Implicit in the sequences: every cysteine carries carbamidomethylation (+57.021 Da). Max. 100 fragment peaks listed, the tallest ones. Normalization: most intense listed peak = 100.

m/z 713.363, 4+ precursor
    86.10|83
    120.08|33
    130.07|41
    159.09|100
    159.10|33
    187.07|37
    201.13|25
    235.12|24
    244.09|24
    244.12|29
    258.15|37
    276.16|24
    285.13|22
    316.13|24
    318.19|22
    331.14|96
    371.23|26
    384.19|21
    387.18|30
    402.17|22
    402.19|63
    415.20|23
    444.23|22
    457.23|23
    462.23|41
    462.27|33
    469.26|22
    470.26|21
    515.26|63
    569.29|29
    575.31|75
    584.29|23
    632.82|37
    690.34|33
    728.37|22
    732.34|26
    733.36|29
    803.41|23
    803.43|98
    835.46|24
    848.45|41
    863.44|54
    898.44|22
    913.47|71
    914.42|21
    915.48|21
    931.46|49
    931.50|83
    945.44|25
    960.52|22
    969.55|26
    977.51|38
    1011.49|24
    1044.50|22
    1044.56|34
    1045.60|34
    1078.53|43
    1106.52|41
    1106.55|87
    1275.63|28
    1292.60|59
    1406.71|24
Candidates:
1. SGWALPPAPHSYINEWLQIDLGEEK | 0.90
Formula: C132H192N32O39
Theoretical neutral mass: 2849.4024 Da
Explained intensity: 36%
Backbone bonds with an ion: 10 of 24
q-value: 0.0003
Organism: Homo sapiens
Neutral mass: 2849.423 Da
Peak assignments: 86.10: Imm-L/I, 130.07: y2-NH3^2, 159.09: Imm-W, 258.15: y2-H2O, 276.16: y2, 331.14: b3, 387.18: y3-H2O, 402.17: b4, 457.23: y8-H2O^2, 515.26: b5, 575.31: y5, 632.82: b12^2, 690.34: y6, 803.41: y7, 913.47: y8-H2O, 931.46: y8, 1044.56: y9

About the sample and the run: The biological material was derived from Homo sapiens. The peptides come from proteins digested with trypsin. The experiment used TripleTOF 5600 as its mass spectrometer.